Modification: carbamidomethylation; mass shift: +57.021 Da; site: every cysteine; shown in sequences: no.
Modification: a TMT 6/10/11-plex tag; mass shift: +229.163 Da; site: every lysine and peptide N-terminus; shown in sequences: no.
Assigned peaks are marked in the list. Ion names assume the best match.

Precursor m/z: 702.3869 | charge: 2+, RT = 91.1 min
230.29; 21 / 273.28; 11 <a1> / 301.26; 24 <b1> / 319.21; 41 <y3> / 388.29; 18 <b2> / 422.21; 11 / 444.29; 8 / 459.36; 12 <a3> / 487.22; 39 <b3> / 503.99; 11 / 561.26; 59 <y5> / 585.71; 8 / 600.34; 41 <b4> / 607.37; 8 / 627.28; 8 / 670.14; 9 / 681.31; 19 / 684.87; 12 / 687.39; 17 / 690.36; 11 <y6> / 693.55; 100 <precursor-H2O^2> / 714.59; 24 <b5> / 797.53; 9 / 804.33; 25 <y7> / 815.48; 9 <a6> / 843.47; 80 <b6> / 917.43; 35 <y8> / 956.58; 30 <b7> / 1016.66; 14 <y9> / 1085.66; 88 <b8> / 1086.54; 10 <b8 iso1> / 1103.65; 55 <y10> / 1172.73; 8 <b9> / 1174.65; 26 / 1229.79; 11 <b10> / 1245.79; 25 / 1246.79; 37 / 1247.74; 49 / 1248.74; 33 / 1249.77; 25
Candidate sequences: {"ASVINELESGR": "secure, 99%"}
Modified residues: only the fixed ones
Theoretical neutral mass: 1402.7619 Da
Backbone bonds with an ion: 10 of 10
From protein: Transcription factor MBF1 (PAPYR_9064, A0ABQ8UAS5)
Residues: 121-131
Organism: Paratrimastix pyriformis
Residues whose order the peaks leave open: none

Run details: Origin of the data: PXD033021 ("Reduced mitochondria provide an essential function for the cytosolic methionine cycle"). Sample origin: Paratrimastix pyriformis. Sample details: material: cells; tmt channels: differential centrifugation subcellular fractions (LOPIT). The digesting enzyme was trypsin. Note that the data were acquired on Orbitrap Fusion with CID fragmentation. Expect fragment mass errors of up to 0.5 m/z.